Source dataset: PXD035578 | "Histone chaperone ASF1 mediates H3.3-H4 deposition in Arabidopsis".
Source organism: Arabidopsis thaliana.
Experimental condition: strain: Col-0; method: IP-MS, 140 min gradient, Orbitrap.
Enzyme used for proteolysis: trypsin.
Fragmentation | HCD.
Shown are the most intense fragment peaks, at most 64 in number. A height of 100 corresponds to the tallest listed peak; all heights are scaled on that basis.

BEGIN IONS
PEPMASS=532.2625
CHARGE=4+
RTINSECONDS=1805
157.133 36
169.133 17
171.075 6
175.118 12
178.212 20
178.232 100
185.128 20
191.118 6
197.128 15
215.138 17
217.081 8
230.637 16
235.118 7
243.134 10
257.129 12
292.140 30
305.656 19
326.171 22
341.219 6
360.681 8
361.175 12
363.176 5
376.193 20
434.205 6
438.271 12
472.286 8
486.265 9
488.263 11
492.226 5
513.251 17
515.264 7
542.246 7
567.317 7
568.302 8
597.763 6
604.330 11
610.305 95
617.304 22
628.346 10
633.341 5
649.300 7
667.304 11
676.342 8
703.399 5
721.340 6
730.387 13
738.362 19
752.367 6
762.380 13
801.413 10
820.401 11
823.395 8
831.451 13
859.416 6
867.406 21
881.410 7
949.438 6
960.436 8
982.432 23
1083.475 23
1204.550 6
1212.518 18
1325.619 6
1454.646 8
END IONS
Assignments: a2 (157.13), internal PV-CO (169.13), y1 (175.12), b2 (185.13), internal PV (197.13), internal EI-CO (215.14), internal TN[+0.9840] (217.08), internal HP (235.12), internal EI (243.13), y4++ (257.13), internal PGH (292.14), y5++ (305.66), internal PVE (326.17), y6-H2O++ (360.68), y6-NH3++ (361.18), internal QPH (363.18), y3 (376.19), y7++ (434.21), internal PGHPV (488.26), y4 (513.25), y9++ (542.25), y10-H2O++ (597.76), y5 (610.31), internal PGHPVE (617.30), y6-NH3 (721.34), y6 (738.36), y7 (867.41), y8 (982.43), y9 (1083.48), y10 (1212.52), y12 (1454.65)
ID: IAPGHPVEIETN[+0.9840]EQPHSNR
Assignment confidence: firm
Modifications: deamidation on N12
Formula: C90H140N28O32
Mass error: +1.0 ppm
Share of listed intensity explained: 59%
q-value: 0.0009
Precursor neutral mass: 2125.021 Da